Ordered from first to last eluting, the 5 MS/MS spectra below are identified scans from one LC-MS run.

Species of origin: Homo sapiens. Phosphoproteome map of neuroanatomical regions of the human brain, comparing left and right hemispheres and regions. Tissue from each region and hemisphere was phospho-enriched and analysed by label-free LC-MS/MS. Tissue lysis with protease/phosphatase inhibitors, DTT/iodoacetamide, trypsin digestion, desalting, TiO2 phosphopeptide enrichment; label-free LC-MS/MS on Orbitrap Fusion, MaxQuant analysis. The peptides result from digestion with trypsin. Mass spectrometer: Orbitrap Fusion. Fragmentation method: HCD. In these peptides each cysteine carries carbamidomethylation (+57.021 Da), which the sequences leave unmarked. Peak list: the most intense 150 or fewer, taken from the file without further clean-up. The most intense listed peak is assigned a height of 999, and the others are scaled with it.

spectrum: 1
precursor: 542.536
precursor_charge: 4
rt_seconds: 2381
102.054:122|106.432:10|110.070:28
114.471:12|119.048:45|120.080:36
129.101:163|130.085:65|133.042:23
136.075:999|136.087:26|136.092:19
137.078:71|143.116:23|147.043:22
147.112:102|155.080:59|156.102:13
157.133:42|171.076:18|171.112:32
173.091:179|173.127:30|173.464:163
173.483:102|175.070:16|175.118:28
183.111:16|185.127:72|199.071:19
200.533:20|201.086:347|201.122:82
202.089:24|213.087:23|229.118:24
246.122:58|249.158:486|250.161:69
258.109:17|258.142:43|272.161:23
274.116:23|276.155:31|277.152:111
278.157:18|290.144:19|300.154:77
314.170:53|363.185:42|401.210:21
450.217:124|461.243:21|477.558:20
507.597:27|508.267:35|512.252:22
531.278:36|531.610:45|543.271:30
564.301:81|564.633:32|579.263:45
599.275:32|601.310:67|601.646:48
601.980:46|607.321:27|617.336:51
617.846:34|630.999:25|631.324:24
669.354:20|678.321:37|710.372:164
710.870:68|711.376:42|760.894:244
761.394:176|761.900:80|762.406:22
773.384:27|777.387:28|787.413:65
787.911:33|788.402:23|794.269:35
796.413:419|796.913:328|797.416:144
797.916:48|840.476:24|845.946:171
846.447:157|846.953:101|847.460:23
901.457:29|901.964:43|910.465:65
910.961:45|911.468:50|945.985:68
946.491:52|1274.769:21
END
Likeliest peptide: YLAEVATGEKRATVVESSEK 0.99
Share of listed intensity explained: 84%; Bond coverage: 14 of 19; Source protein: 14-3-3 protein gamma (YWHAG, P61981); Residues: 133-152; Species: Homo sapiens; Stretches of unproven order: Y1-L2, G8-E9, K10-T13
Fragment matches: 136.075 [Imm-Y]; 249.158 [a2]; 796.413 [y15 2+]; 201.086 [int. AE]; 796.913 [y15 2+ isotope]; 760.894 [y14 2+]; 173.091 [y3-H2O 2+]; 761.394 [y14 2+ isotope]; 845.946 [y16 2+]; 710.372 [y13 2+]; 129.101 [y1-H2O]; 846.447 [y16 2+ isotope]; 797.416 [y15 2+ 2nd isotope]; 450.217 [y4]; 102.054 [Imm-E]; 277.152 [b2]; 147.112 [y1]; 846.953 [y16 2+ 2nd isotope]; 201.122 [int. TV]; 564.301 [y16 3+]; 761.900 [y14 2+ 2nd isotope]; 300.154 [int. AEV]; 185.127 [int. LA]; 137.078 [Imm-Y isotope]; 250.161 [a2 isotope]; 945.985 [y18 2+]; 710.870 [y13 2+ isotope]; 601.310 [b11-NH3 2+]; 130.085 [y1-NH3]; 787.413 [y15-H2O 2+]; 910.465 [y17 2+]; 314.170 [int. LAE]; 946.491 [y18 2+ isotope]; 617.336 [y11 2+]; 911.468 [y17 2+ 2nd isotope]; 797.916 [y15 2+ 3rd isotope]; 579.263 [y5]; 910.961 [y17 2+ isotope]; 531.610 [y15 3+ isotope]; 258.142 [y2-H2O]; 901.964 [y17-NH3 2+]; 157.133 [int. LA-CO]; 363.185 [y3]; 711.376 [y13 2+ 2nd isotope]; 678.321 [y6]; 531.278 [y15 3+]; 787.911 [y15-H2O 2+ isotope]; 171.112 [int. VA]; 564.633 [y16 3+ isotope]; 276.155 [y2]; 173.127 [int. TV-CO]; 901.457 [y17-H2O 2+]; 777.387 [y7]; 507.597 [y14 3+]; 607.321 [y17 3+]; 630.999 [y18 3+]; 631.324 [b18 3+]; 202.089 [int. AE isotope]; 229.118 [int. EV]; 143.116 [int. VA-CO]; 847.460 [y16 2+ 3rd isotope]; 762.406 [y14 2+ 3rd isotope]; 278.157 [b2 isotope]; 183.111 [int. TV-H2O]; 175.070 [int. SS]

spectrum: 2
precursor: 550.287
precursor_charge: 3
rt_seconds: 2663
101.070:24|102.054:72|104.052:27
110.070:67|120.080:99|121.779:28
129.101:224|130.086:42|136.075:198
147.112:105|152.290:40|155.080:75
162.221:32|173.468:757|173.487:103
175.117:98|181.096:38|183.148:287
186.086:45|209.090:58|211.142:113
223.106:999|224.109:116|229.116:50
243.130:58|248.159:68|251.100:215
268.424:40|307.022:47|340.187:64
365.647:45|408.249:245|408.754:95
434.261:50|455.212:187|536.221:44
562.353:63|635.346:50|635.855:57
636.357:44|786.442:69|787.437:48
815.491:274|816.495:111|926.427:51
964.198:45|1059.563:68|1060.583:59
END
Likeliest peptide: SYEPLEDPGVKSVTK 0.99
Share of listed intensity explained: 65%; Bond coverage: 8 of 14; Source protein: Transaldolase (TALDO1, P37837); Residues: 205-219; Species: Homo sapiens; Stretches of unproven order: S1-Y2, P4-L5, E6-D7, P8-V10, S12-V13
Fragment matches: 223.106 [a2]; 183.148 [int. PL-CO]; 815.491 [y8]; 408.249 [y8 2+]; 129.101 [y1-H2O]; 251.100 [b2]; 136.075 [Imm-Y]; 455.212 [int. PLED]; 224.109 [a2 isotope]; 211.142 [int. PL]; 816.495 [y8 isotope]; 147.112 [y1]; 408.754 [y8 2+ isotope]; 155.080 [int. PG]; 102.054 [Imm-E]; 1059.563 [y10]; 248.159 [y2]; 340.187 [int. EPL]; 562.353 [y5]; 243.130 [int. LE]; 635.346 [y12 2+]; 434.261 [y4]; 130.086 [y1-NH3]

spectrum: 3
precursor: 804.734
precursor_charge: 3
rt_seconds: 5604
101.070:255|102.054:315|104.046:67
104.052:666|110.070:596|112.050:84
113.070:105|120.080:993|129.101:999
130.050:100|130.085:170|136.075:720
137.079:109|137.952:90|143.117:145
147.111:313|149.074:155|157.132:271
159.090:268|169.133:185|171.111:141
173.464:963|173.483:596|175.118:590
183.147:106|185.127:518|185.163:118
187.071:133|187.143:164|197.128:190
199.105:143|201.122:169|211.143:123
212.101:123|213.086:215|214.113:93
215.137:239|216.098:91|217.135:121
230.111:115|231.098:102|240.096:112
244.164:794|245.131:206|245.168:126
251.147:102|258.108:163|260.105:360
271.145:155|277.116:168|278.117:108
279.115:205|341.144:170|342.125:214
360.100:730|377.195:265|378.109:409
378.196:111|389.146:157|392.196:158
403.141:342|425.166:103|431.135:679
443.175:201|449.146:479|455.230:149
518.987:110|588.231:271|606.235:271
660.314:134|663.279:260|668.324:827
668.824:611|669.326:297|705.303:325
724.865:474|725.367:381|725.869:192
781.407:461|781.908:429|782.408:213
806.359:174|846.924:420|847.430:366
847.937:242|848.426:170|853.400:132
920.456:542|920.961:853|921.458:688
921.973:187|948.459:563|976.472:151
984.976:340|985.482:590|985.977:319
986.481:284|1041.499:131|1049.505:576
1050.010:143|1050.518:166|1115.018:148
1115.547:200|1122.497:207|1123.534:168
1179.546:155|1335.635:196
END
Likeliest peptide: LAMQEFMILPVGAESFRDAMR 0.90
Share of listed intensity explained: 43%; Bond coverage: 9 of 20; Source protein: Gamma-enolase (ENO2, P09104); Residues: 163-183; Species: Homo sapiens; Stretches of unproven order: L1-A2, M3-Q4, P10-D18, A19-M20
Fragment matches: 120.080 [Imm-F]; 920.961 [y16 2+ isotope]; 668.324 [y12 2+]; 921.458 [y16 2+ 2nd isotope]; 104.052 [Imm-M]; 668.824 [y12 2+ isotope]; 175.118 [y1]; 985.482 [y17 2+ isotope]; 920.456 [y16 2+]; 185.127 [b2]; 724.865 [y13 2+]; 781.407 [y14 2+]; 781.908 [y14 2+ isotope]; 846.924 [y15 2+]; 725.367 [y13 2+ isotope]; 847.430 [y15 2+ isotope]; 984.976 [y17 2+]; 985.977 [y17 2+ 2nd isotope]; 102.054 [Imm-E]; 669.326 [y12 2+ 2nd isotope]; 986.481 [y17 2+ 3rd isotope]; 157.132 [a2]; 377.195 [y3]; 101.070 [Imm-Q]; 847.937 [y15 2+ 2nd isotope]; 782.408 [y14 2+ 2nd isotope]; 1122.497 [y10-NH3]; 1335.635 [y12]; 725.869 [y13 2+ 2nd isotope]; 258.108 [int. GAE]; 392.196 [int. FMI]; 389.146 [int. MQE]; 976.472 [y17-NH3 2+]; 240.096 [int. GAE-H2O]; 378.196 [y3 isotope]

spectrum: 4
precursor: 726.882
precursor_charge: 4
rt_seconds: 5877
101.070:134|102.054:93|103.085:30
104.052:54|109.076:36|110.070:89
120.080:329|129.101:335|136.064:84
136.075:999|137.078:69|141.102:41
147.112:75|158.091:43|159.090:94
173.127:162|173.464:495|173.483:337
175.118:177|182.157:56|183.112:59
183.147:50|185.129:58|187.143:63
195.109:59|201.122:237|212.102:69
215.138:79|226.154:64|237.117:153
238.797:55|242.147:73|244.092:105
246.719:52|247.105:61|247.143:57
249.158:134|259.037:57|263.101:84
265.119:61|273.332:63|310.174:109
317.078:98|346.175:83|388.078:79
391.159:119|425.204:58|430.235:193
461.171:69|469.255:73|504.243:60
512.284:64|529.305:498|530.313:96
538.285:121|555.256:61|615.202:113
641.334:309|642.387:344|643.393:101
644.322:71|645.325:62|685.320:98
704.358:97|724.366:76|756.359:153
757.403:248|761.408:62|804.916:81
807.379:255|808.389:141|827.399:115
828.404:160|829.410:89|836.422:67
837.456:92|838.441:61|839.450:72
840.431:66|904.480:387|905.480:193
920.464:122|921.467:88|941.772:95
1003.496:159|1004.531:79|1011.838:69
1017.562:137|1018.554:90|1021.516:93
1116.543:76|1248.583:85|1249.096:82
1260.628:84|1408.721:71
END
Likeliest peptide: ASEKLDYITYLSIFDQLFDIPKER 0.90
Share of listed intensity explained: 43%; Bond coverage: 11 of 23; Source protein: Splicing factor 3A subunit 3 (SF3A3, Q12874); Residues: 154-177; Species: Homo sapiens; Stretches of unproven order: A1-D6, Y10-I13, F14-Q16, P21-E23
Fragment matches: 136.075 [Imm-Y]; 529.305 [y4]; 904.480 [y7]; 642.387 [y5]; 120.080 [Imm-F]; 807.379 [b7]; 757.403 [y6]; 905.480 [y7 isotope]; 175.118 [y1]; 1003.496 [b9-H2O]; 808.389 [b7 isotope]; 1017.562 [y8]; 101.070 [Imm-Q]; 920.464 [b8]; 391.159 [int. FDQ]; 643.393 [y5 isotope]; 704.358 [y11 2+]; 530.313 [y4 isotope]; 102.054 [Imm-E]; 1021.516 [b9]; 921.467 [b8 isotope]; 644.322 [b6]; 1408.721 [y23-NH3 2+]; 137.078 [Imm-Y isotope]; 512.284 [y4-NH3]; 504.243 [int. IFDQ]; 158.091 [y1-NH3]
Likely also present: AGYTDKVVIGMDVAASEFFR (3+), giving 469.255 [y3]; 685.320 [y5]; 756.359 [y6]; 827.399 [y7]; 1004.531 [b10]

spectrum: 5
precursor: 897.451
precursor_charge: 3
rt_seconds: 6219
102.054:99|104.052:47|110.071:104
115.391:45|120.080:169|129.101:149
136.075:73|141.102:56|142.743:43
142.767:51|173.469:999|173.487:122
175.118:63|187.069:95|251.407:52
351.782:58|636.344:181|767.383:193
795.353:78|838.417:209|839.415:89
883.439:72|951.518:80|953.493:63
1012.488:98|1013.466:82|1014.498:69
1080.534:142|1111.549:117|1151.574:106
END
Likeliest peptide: APGTVLSQEEVEGELAELAMGFLGSR 0.90
Share of listed intensity explained: 48%; Bond coverage: 10 of 25; Source protein: Protein phosphatase 1F (PPM1F, P49593); Residues: 44-69; Species: Homo sapiens; Stretches of unproven order: A1-E9, E12-L15, G21-S25
Fragment matches: 838.417 [y8]; 767.383 [y7]; 636.344 [y6]; 120.080 [Imm-F]; 1080.534 [y10]; 1111.549 [b11]; 1151.574 [y11]; 102.054 [Imm-E]; 1012.488 [b10]; 187.069 [int. EG]; 839.415 [y8 isotope]; 951.518 [y9]; 883.439 [b9]; 175.118 [y1]; 141.102 [a2]; 104.052 [Imm-M]